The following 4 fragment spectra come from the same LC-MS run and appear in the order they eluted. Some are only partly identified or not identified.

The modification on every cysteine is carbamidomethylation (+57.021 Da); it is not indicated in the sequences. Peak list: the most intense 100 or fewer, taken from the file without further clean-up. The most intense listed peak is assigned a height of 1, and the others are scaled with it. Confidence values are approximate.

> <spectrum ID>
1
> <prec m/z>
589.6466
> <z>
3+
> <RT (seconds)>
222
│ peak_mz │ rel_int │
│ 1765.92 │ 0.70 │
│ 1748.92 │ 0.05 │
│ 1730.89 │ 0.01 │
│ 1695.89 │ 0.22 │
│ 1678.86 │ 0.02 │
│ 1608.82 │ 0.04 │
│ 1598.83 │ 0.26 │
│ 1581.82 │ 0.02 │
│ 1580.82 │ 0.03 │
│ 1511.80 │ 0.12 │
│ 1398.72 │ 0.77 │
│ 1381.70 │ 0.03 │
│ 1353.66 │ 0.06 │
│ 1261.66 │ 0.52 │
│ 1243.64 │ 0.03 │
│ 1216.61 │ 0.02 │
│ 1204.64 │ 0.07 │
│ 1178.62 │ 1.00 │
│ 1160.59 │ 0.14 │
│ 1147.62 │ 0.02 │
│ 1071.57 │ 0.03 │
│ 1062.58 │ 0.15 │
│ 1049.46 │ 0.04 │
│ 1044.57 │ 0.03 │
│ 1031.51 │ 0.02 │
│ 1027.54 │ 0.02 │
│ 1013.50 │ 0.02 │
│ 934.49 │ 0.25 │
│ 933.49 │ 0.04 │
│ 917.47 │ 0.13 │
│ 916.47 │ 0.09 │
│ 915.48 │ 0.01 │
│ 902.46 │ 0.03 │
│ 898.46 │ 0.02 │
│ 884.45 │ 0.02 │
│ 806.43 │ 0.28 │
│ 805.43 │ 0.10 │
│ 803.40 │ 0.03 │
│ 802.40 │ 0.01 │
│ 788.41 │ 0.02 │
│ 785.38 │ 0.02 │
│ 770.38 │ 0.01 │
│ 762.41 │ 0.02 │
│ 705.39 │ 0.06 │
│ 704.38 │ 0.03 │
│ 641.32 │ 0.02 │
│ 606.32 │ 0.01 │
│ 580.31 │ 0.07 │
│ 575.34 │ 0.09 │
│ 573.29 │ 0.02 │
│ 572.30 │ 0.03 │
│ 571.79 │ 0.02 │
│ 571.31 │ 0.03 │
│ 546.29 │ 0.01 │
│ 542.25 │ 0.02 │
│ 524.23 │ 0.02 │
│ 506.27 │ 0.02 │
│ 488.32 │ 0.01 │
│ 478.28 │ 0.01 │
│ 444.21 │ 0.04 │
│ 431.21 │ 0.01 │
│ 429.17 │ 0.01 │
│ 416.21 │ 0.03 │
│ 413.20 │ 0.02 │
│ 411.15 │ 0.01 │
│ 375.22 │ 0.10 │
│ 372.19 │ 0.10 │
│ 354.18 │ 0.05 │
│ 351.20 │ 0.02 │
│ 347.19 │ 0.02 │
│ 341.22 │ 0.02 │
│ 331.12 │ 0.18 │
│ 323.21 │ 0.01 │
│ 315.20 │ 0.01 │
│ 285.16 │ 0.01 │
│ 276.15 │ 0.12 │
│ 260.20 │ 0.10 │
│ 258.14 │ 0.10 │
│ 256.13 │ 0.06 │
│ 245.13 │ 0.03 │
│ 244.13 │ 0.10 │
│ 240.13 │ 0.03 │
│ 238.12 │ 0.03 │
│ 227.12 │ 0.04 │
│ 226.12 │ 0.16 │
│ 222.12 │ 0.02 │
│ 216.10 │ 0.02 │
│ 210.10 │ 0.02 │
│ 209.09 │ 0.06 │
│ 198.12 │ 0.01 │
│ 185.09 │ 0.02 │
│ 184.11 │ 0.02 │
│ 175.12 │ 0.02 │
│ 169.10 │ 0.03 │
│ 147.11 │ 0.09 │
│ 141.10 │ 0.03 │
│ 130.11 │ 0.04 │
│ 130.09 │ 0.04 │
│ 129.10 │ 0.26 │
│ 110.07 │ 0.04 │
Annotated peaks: none
Proposed peptide: none found

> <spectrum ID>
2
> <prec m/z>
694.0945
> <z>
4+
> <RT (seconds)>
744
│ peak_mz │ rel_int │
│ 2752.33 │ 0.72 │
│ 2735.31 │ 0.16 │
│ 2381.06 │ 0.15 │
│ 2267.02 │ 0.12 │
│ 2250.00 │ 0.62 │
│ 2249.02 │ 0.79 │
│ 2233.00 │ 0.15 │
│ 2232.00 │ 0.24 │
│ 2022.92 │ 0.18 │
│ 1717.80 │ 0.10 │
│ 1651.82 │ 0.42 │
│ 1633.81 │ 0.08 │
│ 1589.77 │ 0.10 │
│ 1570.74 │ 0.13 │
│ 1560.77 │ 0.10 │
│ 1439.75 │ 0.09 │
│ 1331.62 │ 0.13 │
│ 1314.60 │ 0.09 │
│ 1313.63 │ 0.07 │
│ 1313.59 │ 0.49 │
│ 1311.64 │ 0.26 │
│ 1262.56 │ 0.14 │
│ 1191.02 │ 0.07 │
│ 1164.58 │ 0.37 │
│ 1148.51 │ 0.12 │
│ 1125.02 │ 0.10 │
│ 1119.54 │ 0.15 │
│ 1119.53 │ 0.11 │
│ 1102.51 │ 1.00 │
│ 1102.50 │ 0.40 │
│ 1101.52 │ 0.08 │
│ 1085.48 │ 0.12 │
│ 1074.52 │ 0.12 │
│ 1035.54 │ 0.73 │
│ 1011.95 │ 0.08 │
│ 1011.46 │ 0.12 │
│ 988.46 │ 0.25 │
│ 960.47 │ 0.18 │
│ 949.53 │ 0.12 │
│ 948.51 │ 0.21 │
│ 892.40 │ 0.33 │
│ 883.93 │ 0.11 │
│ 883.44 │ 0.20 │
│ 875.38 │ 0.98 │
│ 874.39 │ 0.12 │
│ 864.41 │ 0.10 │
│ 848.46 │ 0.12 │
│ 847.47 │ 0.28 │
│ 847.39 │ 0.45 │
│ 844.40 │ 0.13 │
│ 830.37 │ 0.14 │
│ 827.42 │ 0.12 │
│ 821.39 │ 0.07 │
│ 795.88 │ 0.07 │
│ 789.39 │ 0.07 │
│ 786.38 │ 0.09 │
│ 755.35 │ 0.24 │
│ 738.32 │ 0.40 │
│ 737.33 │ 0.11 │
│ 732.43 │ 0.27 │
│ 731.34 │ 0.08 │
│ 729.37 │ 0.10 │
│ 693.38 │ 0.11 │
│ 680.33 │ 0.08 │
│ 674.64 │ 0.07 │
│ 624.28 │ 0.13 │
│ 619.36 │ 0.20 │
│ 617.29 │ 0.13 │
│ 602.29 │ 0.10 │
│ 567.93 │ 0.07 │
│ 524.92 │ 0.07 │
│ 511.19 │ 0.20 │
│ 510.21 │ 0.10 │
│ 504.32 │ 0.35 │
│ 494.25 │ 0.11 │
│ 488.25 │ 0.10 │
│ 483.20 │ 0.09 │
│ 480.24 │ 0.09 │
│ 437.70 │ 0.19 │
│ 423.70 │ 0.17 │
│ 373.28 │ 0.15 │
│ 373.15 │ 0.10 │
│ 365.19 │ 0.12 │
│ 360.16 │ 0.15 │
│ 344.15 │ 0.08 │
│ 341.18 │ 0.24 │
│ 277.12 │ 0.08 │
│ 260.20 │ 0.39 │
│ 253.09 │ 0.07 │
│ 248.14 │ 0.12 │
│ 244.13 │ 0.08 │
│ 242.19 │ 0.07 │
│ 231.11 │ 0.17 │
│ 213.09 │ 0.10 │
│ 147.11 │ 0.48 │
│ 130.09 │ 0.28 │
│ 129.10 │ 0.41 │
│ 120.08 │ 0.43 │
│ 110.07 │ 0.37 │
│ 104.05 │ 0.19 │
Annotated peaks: none
Proposed peptide: none found

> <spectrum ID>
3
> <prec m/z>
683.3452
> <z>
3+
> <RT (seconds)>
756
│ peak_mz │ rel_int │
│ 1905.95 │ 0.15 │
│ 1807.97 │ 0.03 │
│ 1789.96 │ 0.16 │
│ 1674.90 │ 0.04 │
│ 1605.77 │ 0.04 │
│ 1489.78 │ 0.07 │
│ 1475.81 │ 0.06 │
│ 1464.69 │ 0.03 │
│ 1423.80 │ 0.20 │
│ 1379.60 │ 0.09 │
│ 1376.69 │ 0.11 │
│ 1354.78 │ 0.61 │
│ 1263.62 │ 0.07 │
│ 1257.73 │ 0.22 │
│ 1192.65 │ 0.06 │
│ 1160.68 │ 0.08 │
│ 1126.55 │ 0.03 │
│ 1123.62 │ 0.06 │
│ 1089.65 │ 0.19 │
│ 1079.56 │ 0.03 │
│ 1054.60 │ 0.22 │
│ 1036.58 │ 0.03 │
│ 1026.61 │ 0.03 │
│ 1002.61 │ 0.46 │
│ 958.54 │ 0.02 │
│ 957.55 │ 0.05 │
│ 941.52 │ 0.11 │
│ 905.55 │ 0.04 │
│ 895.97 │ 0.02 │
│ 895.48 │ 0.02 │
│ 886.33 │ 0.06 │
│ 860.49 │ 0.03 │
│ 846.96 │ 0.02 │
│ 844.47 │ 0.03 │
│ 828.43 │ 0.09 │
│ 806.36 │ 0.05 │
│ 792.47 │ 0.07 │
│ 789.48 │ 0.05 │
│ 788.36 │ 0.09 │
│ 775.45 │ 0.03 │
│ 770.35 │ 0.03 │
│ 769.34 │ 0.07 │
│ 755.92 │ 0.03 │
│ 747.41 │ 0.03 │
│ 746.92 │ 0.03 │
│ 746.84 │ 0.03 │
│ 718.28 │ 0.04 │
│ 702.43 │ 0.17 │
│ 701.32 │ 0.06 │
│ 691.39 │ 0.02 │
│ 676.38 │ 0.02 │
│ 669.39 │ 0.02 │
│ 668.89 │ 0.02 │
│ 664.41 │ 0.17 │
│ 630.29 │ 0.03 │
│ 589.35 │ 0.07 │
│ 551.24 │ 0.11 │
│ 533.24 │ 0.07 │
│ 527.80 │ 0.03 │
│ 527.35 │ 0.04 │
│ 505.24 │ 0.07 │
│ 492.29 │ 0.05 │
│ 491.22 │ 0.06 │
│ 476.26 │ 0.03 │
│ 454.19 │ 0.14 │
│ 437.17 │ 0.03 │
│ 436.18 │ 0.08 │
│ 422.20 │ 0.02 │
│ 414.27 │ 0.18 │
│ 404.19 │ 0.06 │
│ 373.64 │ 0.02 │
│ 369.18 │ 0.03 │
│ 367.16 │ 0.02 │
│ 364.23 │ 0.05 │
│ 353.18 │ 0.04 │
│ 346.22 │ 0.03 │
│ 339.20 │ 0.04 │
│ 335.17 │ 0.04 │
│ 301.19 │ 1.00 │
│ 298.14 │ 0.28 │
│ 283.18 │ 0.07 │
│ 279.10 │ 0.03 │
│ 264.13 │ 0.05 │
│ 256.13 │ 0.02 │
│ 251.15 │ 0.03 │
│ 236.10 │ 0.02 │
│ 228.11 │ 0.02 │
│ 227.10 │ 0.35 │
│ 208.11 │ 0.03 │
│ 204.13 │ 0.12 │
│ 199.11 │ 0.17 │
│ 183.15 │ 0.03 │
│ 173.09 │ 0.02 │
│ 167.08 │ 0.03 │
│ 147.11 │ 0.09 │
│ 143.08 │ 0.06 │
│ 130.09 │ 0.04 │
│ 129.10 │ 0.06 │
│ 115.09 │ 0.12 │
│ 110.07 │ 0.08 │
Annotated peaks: none
Proposed peptide: no confident match

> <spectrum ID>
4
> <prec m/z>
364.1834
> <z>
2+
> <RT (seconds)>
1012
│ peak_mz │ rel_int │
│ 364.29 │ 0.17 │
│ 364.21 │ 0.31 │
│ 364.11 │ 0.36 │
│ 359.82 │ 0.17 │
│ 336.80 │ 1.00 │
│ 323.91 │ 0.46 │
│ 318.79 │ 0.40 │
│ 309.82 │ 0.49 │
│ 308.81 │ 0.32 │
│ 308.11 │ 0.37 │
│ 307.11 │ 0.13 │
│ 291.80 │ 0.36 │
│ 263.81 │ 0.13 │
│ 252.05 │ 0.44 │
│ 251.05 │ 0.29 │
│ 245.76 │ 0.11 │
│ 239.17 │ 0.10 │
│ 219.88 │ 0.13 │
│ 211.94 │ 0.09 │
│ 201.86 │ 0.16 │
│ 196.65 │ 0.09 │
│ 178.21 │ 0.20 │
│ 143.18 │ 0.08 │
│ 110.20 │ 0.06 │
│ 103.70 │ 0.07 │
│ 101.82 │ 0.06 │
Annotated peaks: none
Proposed peptide: none found

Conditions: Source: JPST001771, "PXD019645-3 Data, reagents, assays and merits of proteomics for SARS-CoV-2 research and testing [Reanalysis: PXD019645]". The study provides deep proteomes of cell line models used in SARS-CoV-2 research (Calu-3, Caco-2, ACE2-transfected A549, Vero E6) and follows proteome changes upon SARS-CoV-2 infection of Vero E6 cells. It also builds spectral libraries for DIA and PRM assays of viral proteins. Experimental condition: material: cells. Digestion: trypsin. MS used: Orbitrap Fusion Lumos.